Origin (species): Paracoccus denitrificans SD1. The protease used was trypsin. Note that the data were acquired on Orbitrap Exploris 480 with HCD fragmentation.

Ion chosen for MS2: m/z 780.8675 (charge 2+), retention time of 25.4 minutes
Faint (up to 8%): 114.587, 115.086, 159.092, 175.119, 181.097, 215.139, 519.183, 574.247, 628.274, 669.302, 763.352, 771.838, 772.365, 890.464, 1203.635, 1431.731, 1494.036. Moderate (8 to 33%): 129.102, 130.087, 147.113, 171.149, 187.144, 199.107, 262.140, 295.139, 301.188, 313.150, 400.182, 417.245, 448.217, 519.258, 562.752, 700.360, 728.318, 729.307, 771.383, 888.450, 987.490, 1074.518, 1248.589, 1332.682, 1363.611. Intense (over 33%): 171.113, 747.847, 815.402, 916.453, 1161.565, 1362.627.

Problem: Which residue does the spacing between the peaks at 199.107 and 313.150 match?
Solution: The difference is 114.043, which corresponds to asparagine (N), residue mass 114.043.

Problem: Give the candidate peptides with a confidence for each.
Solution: PTNSSSATPAQAWDK 99%

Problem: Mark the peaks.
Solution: y1-H2O = 129.102, y1-NH3 = 130.087, y1 = 147.113, immonium W = 159.092, a2 = 171.113, b2-H2O = 181.097, b2 = 199.107, y2 = 262.140, b3-H2O = 295.139, b3 = 313.150, b4 = 400.182, y3 = 448.217, y4 = 519.258, b6 = 574.247, int PAQAWD = 669.302, b8-H2O = 728.318, b8-NH3 = 729.307, y7 = 815.402, y8 = 916.453, y9 = 987.490, y10 = 1074.518, y11 = 1161.565, y12 = 1248.589, y13 = 1362.627